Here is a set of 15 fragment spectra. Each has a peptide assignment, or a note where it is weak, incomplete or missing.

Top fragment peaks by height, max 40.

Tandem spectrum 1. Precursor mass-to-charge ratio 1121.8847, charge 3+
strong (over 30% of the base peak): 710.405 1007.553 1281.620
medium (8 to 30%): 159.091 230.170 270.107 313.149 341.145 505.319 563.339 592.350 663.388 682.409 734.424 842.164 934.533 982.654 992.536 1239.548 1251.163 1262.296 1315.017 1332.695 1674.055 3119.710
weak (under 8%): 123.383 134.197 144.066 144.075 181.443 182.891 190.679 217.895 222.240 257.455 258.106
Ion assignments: b4 (710.41) | y8 (1007.55) | b9 (1281.62) | y5 (734.42) | cleaved tag (230.17) | internal PGD (270.11) | y3 (592.35) | b7 (992.54) | immonium W (159.09) | b3 (563.34) | a4 (682.41) | y4 (663.39) | internal PGDA (341.15) | y2 (505.32)
Call: [+229.1629]-LGYFPGQC[+57.0215]EWIYC[+57.0215]PGDAISSVAASEK[+229.1629]
Assignment confidence: fairly confident, 90%
Modifications: a TMT 6/10/11-plex tag on the N-terminus, carbamidomethylation on C8, carbamidomethylation on C13 and a TMT 6/10/11-plex tag on K26 | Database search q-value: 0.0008 | Measured neutral mass: 3362.632 Da | Order not shown by the fragments: L1-Y3, P5-Q7, C8-E9, W10-I18, S19-V21, E25-K26

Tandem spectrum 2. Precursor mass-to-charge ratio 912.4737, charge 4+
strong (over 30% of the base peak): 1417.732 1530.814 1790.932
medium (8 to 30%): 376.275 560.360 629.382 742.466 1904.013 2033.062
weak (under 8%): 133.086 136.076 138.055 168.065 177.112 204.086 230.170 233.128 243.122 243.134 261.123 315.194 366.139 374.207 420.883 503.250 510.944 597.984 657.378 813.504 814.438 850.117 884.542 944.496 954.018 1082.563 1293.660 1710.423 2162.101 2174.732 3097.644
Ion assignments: b9 (1530.81) | b8 (1417.73) | b11 (1790.93) | y3 (560.36) | b13 (2033.06) | y5-H3PO4 (742.47) | b12 (1904.01) | y4-H3PO4 (629.38) | y1 (376.28) | y6-H3PO4 (813.50) | b14 (2162.10) | y7-H3PO4 (884.54) | b10^2 (814.44) | internal PYLE (503.25) | internal PY-CO (233.13) | cleaved tag (230.17) | internal PY (261.12) | internal LPY (374.21) | internal LE (243.13) | y4-H3PO4^2 (315.19) | immonium Y (136.08)
Call: [+229.1629]-QK[+229.1629]EENNTDLPYLEESTLTTAALS[+79.9663]PSK[+229.1629]
Assignment confidence: confident, 99%
Modifications: a TMT 6/10/11-plex tag on the N-terminus, a TMT 6/10/11-plex tag on K2, phosphorylation on S23 and a TMT 6/10/11-plex tag on K26 | Measured neutral mass: 3645.866 Da | Order not shown by the fragments: Q1-D8, S15-S23, P24-S25

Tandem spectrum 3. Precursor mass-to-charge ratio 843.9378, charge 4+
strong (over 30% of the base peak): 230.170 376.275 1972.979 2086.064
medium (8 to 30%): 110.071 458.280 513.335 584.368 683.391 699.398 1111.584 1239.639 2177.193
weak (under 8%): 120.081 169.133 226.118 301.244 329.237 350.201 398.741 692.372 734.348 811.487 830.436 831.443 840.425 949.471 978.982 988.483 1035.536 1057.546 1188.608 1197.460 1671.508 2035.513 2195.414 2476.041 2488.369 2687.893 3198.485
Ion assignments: b16 (1972.98) | y1 (376.28) | b17 (2086.06) | cleaved tag (230.17) | b4 (683.39) | b8 (1111.58) | y3 (584.37) | immonium H (110.07) | y2 (513.34) | b2 (458.28) | y4 (699.40) | b9 (1239.64) | y10-NH3^2 (692.37) | b1 (329.24) | y5 (830.44) | a1 (301.24) | internal PQ (226.12) | y4^2 (350.20) | y8 (1188.61)
Call: [+229.1629]-VEPQLAEDQPVHGDLDLVMNLMDAHK[+229.1629]
Assignment confidence: confident, 99%
Modifications: a TMT 6/10/11-plex tag on the N-terminus and a TMT 6/10/11-plex tag on K26 | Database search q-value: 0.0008 | Measured neutral mass: 3371.722 Da | Order not shown by the fragments: P3-Q4, L5-D8, P10-D16, M19-L21

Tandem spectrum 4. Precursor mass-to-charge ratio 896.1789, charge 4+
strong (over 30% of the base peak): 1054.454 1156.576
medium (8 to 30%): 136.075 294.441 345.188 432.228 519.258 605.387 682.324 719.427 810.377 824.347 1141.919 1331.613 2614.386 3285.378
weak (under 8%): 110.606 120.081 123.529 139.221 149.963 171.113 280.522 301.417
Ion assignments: b7 (1054.45) | y10 (1156.58) | immonium Y (136.08) | b3 (519.26) | b5 (810.38) | b4 (682.32) | b2 (432.23) | internal LG (171.11)
Call: [+229.1629]-SDSYQEDIYPMTPGTEPALTPDEWLGGINR
Assignment confidence: tentative, 60%
Lower-ranked matches: another sequence or form - tentative, 40%
Measured neutral mass: 3580.686 Da

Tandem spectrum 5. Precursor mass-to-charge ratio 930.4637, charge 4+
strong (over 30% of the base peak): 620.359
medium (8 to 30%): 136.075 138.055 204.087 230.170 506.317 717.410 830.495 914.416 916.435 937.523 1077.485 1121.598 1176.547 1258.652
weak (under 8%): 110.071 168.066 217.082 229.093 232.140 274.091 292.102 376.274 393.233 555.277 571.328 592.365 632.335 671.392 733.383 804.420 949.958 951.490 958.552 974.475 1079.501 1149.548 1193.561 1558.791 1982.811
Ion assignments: b3 (620.36) | b5 (830.50) | y11 (1121.60) | y12 (1258.65) | cleaved tag (230.17) | b2 (506.32) | immonium Y (136.08) | b4 (717.41) | b1 (393.23) | y9 (951.49) | y7 (733.38) | b6 (958.55) | y6 (632.34) | y15 (1558.79) | y2 (232.14) | y8 (804.42) | a3 (592.37) | immonium H (110.07) | internal NN (229.09) | internal PLQTD (555.28) | y22-NH3^2 (1193.56) | internal TD (217.08)
Call: [+229.1629]-YLNPLQTDAAENNVC[+57.0215]DINSVHGLFATGTIEGR
Assignment confidence: fairly confident, 90%
Modifications: a TMT 6/10/11-plex tag on the N-terminus and carbamidomethylation on C15 | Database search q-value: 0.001 | Measured neutral mass: 3717.826 Da | Order not shown by the fragments: T7-I17, N18-V20, G22-L23, G27-E30, G31-R32

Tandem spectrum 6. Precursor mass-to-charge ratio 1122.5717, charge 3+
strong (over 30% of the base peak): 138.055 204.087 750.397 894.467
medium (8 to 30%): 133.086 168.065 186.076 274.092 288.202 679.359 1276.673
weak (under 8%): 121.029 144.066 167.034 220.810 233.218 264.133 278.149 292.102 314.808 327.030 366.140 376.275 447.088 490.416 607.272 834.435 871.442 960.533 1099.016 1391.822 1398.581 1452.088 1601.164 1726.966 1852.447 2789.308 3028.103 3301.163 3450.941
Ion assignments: y8 (894.47) | b6 (750.40) | y2 (288.20) | b5 (679.36) | b11 (1276.67) | internal PPAPED (607.27) | b8 (960.53)
Call: [+229.1629]-ASGSFAPISQTPPSFS[+79.9663]PPPPLVPPAPEDLR
Assignment confidence: tentative, 45%
Lower-ranked matches: [+229.1629]-ASGSFAPISQTPPS[+79.9663]FSPPPPLVPPAPEDLR - doubtful, 10%; another sequence or form - tentative, 45%
Positional isomers that this scan does not fully resolve.
Measured neutral mass: 3364.693 Da

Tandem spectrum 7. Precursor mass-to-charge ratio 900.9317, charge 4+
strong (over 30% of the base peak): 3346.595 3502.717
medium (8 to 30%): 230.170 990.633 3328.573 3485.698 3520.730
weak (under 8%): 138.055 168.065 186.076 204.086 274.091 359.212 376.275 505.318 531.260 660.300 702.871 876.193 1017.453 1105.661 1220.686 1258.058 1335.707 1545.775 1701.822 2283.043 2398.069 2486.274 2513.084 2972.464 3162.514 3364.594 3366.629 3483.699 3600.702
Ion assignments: y4 (990.63) | cleaved tag (230.17) | precursor (3600.70) | b7 (1017.45) | y5 (1105.66) | b3 (531.26) | y15-H3PO4 (2486.27) | y6 (1220.69) | b18-H3PO4 (2513.08) | b10 (1545.78) | y1 (376.28) | b17-H3PO4 (2398.07) | b4 (660.30) | y7 (1335.71) | y19-H3PO4 (2972.46) | b16-H3PO4 (2283.04) | b1 (359.21) | y8-H3PO4^2 (702.87) | y2 (505.32)
Call: [+229.1629]-EGDELEDNGK[+229.1629]NFYES[+79.9663]DDDQK[+229.1629]EK[+229.1629]
Assignment confidence: confident, 99%
Modifications: a TMT 6/10/11-plex tag on the N-terminus, a TMT 6/10/11-plex tag on K10, phosphorylation on S15, a TMT 6/10/11-plex tag on K20 and a TMT 6/10/11-plex tag on K22 | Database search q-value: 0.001 | Measured neutral mass: 3599.698 Da | Order not shown by the fragments: G2-D3, L5-D7, N8-K10, N11-S15, Q19-K20

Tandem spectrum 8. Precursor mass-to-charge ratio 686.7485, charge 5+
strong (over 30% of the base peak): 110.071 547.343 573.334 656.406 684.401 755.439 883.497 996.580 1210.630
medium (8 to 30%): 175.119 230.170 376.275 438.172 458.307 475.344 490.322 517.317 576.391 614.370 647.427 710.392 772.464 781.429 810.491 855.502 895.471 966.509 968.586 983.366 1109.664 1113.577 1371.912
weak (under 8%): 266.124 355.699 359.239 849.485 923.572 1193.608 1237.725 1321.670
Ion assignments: b6 (883.50) | y11 (1210.63) | b4 (684.40) | b5 (755.44) | b3 (547.34) | b7 (996.58) | immonium H (110.07) | a4 (656.41) | y5 (573.33) | y4 (458.31) | y6 (710.39) | y9 (966.51) | a6 (855.50) | y8 (895.47) | b8 (1109.66) | y10 (1113.58) | cleaved tag (230.17) | b2 (490.32) | internal GDHQ (438.17) | y1 (175.12) | a7 (968.59) | y7 (781.43) | y11-NH3 (1193.61) | y12-NH3 (1321.67) | internal HQ (266.12) | y6^2 (355.70) | b9 (1237.73) | y3 (359.24)
Call: [+229.1629]-LFGHAQLIQSDDDIGDHQPFANAHDVLAR
Assignment confidence: confident, 99%
Modifications: a TMT 6/10/11-plex tag on the N-terminus | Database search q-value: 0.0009 | Measured neutral mass: 3428.706 Da | Order not shown by the fragments: L1-F2, S10-Q18, L27-A28

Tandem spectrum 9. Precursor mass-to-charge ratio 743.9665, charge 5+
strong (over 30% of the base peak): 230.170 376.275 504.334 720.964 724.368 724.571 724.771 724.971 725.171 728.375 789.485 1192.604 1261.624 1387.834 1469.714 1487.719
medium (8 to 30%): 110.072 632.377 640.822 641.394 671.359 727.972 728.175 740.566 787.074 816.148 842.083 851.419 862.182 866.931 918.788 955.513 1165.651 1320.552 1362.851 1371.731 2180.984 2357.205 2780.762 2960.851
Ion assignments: b7 (1192.60) | precursor-H3PO4^5 M+1 (724.57) | b3 (789.49) | precursor-H3PO4^5 M+2 (724.77) | b8-H3PO4 (1261.62) | precursor-H3PO4^5 (724.37) | precursor-H3PO4^5 M+3 (724.97) | cleaved tag (230.17) | y2 (504.33) | y1 (376.28) | precursor-NH3^5 (740.57) | y17 (2357.21) | immonium H (110.07) | y6 (955.51) | y3 (641.39)
Call: [+229.1629]-K[+229.1629]SDGAC[+57.0215]DS[+79.9663]PSSDK[+229.1629]ENSSQIAQDHQK[+229.1629]
Assignment confidence: fairly confident, 85%
Lower-ranked matches: another sequence or form - doubtful, 15%
Modifications: a TMT 6/10/11-plex tag on the N-terminus, a TMT 6/10/11-plex tag on K1, carbamidomethylation on C6, phosphorylation on S8, a TMT 6/10/11-plex tag on K13 and a TMT 6/10/11-plex tag on K25 | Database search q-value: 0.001 | Measured neutral mass: 3714.796 Da | Order not shown by the fragments: K1-D3, G4-D7, P9-I19, A20-D22

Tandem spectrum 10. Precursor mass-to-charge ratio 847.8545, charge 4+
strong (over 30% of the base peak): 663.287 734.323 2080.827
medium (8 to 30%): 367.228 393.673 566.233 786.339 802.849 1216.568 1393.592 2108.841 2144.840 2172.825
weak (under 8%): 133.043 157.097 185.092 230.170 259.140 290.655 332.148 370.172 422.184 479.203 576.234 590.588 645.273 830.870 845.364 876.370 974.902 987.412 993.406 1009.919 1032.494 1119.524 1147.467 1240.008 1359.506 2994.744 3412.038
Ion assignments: y6 (663.29) | y7 (734.32) | b10 (1393.59) | b16 (2172.83) | a16 (2144.84) | b5 (786.34) | y12 (1216.57) | b16-CH4SO (2108.84) | b12^2 (802.85) | b1 (367.23) | y5 (566.23) | b5^2 (393.67) | internal PSGQ (370.17) | internal PS (185.09) | cleaved tag (230.17) | y6^2 (332.15) | immonium C(cam) (133.04) | b6^2 (422.18) | y10 (1032.49) | y11 (1119.52) | y4 (479.20) | b13^2 (876.37) | y6-H2O (645.27) | internal PS-CO (157.10)
Call: [+229.1629]-HSC[+57.0215]GDGFC[+57.0215]SRPNM[+15.9949]C[+57.0215]TC[+57.0215]PSGQIAPSC[+57.0215]GSR
Assignment confidence: fairly confident, 90%
Modifications: a TMT 6/10/11-plex tag on the N-terminus, carbamidomethylation on C3, carbamidomethylation on C8, oxidation on M13, carbamidomethylation on C14, carbamidomethylation on C16 and carbamidomethylation on C25 | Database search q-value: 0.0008 | Measured neutral mass: 3387.389 Da | Order not shown by the fragments: S2-D5, F7-R10, P11-N12, C14-C16, G19-I21, C25-R28

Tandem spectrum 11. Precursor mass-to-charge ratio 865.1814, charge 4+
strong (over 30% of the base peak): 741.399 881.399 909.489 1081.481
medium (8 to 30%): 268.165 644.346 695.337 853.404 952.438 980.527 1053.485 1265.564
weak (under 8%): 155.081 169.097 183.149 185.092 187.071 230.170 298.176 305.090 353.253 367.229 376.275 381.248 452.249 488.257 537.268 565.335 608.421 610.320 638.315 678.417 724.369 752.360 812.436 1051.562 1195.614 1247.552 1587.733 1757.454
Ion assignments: y9 (909.49) | b8 (1081.48) | y7 (741.40) | b6 (881.40) | b7 (952.44) | y10 (980.53) | a8 (1053.49) | b10 (1265.56) | a6 (853.40) | y6 (644.35) | b4 (695.34) | internal PLG (268.17) | b5 (752.36) | y7-NH3 (724.37) | b3 (638.32) | internal PSPLGL (565.34) | internal GE (187.07) | y4 (488.26) | internal PLGL (381.25) | b2 (537.27) | b10-H2O (1247.55) | cleaved tag (230.17) | internal PS (185.09) | y11 (1051.56) | y13 (1195.61) | internal AP (169.10) | a3 (610.32) | internal SPL (298.18) | internal SC[+57.0215]G (305.09) | internal PG (155.08) | y8 (812.44) | internal PSPLG (452.25)
Call: [+229.1629]-FC[+57.0215]TGGEAEPSPLGLLLSC[+57.0215]GSGSAAPAPGVGQQR
Assignment confidence: confident, 99%
Modifications: a TMT 6/10/11-plex tag on the N-terminus, carbamidomethylation on C2 and carbamidomethylation on C18 | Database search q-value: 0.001 | Measured neutral mass: 3456.696 Da | Order not shown by the fragments: F1-C2, P9-S10, P11-S20, G21-S22, G28-V29, G30-R33

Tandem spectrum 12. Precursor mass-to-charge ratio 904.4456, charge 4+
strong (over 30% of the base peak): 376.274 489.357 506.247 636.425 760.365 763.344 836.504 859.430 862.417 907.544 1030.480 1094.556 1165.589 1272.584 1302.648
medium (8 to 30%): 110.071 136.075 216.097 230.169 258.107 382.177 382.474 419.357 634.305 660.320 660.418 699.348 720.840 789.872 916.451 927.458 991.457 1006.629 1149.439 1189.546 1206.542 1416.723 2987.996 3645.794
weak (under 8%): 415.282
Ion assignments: b4 (763.34) | y10 (1094.56) | y11 (1165.59) | b5 (862.42) | b2 (506.25) | y12 (1302.65) | cleaved tag (230.17) | b4-CH4SO (699.35) | b6 (991.46) | b6-CH4SO (927.46) | immonium H (110.07) | internal QE (258.11) | b8 (1206.54) | b3 (634.31) | internal TN (216.10) | immonium Y (136.08)
Call: [+229.1629]-EM[+15.9949]QEVETNLQEVVFDYLHATAYQNTALGR
Assignment confidence: fairly confident, 90%
Modifications: a TMT 6/10/11-plex tag on the N-terminus and oxidation on M2 | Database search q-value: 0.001 | Measured neutral mass: 3613.753 Da | Order not shown by the fragments: E1-M2, T7-N8, L9-L17, T20-R29

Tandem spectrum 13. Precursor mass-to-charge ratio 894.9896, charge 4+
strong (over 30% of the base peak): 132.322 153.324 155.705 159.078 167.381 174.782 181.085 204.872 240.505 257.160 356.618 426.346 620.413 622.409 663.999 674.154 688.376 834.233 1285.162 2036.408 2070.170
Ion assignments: b4 (688.38) | y7^2 (620.41)
Call: [+229.1629]-SIEELQDWDGQSPATVSHQK[+229.1629]GK[+229.1629]PVPR
Assignment confidence: tentative, 60%
Lower-ranked matches: another sequence or form - tentative, 40%
Measured neutral mass: 3575.929 Da

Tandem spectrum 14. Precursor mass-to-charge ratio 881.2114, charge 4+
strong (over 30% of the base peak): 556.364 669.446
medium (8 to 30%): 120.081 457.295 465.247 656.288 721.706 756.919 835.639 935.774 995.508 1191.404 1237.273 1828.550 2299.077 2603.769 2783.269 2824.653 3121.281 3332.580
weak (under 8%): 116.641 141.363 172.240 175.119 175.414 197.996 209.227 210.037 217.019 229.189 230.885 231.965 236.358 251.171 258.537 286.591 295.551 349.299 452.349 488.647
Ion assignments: b4 (669.45) | b3 (556.36) | b2 (457.30) | y8 (995.51) | immonium F (120.08) | y1 (175.12)
Call: [+229.1629]-NLVLPGIGSFTIIDGNQVSGEDAGNNFFLQR
Assignment confidence: tentative, 60%
Lower-ranked matches: another sequence or form - tentative, 40%
Measured neutral mass: 3520.816 Da

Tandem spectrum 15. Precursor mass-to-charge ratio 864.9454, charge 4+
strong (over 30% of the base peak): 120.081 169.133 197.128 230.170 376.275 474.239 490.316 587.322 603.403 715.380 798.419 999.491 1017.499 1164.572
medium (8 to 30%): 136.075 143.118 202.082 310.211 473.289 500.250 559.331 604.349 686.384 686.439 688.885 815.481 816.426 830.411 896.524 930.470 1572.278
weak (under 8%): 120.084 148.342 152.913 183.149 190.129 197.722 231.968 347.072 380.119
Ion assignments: cleaved tag (230.17) | b2 (474.24) | b7-H2O (999.49) | b4 (715.38) | immonium F (120.08) | y2 (490.32) | b7 (1017.50) | b3 (587.32) | internal PV-CO (169.13) | internal PV (197.13) | y1 (376.28) | y3 (603.40) | b8 (1164.57) | b5-H2O (798.42) | y4-CH4SO (686.44) | b5 (816.43) | b6 (930.47) | y5-CH4SO (815.48) | internal PVL (310.21) | a3 (559.33) | internal NS (202.08) | y2-NH3 (473.29)
Call: [+229.1629]-EDLQTNSFPVLLTQGLESNDFEM[+15.9949]LNK[+229.1629]
Assignment confidence: fairly confident, 90%
Modifications: a TMT 6/10/11-plex tag on the N-terminus, oxidation on M23 and a TMT 6/10/11-plex tag on K26 | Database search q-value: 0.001 | Measured neutral mass: 3455.752 Da | Order not shown by the fragments: E1-D2, P9-M23

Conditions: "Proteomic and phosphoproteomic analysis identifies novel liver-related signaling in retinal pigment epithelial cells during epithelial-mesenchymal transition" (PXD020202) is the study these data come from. Organism(s): Homo sapiens. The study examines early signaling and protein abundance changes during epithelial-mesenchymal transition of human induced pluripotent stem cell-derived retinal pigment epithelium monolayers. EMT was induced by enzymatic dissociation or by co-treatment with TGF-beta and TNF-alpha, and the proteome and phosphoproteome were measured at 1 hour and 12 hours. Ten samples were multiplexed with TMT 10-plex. For digestion, trypsin was used. Spectra were acquired on Q Exactive. Note that fragments of known charge are reported as if singly charged.